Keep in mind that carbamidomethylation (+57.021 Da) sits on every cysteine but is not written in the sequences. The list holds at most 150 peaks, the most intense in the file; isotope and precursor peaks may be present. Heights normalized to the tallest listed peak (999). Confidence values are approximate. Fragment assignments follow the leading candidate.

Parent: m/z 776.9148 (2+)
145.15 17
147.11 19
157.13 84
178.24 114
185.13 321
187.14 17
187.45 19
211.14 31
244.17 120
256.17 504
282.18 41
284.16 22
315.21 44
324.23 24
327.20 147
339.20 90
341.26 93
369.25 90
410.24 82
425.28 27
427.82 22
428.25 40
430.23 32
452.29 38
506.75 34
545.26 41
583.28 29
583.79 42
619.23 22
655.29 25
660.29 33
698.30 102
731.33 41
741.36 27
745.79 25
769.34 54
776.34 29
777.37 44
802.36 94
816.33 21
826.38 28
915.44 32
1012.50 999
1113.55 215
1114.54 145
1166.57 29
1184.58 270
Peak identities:
147.11: y1
244.17: y2
315.21: y3
430.23: y4
545.26: y5
660.29: y6
731.33: y7
802.36: y8
915.44: y9
1012.50: y10
506.75: y10++
1113.55: y11
1184.58: y12
185.13: b2
256.17: b3
369.25: b4
1166.57: y12-H2O
583.79: y12-H2O++
157.13: a2
341.26: a4
211.14: PL internal
282.18: PLA internal
327.20: AALA internal
583.28: PLAADD internal
Sequence: LAALATPLAADDDAPK
Confidence: 99%
Elemental formula: C68H113N17O24; Theoretical neutral mass: 1551.8144 Da; Precursor mass error: +0.4 ppm; Bond coverage: 14 of 15; Source protein: Claspin-like (LOC113498472, A0A7E5W171); Protein positions: 1325-1340; Neutral mass: 1551.815 Da; Order taken from the database: L1-A2

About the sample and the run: The study's record names Spodoptera frugiperda and Trichoplusia ni. Sample conditions: strain: High Five; material: cells; extract: tryptic peptides, high pH reversed-phase prefractionated; method: MaxQuant Andromeda peak list, HCD FTMS. For digestion, trypsin was used. The peak lists were processed by MaxQuant, which moves fragments of known charge to their 1+ m/z.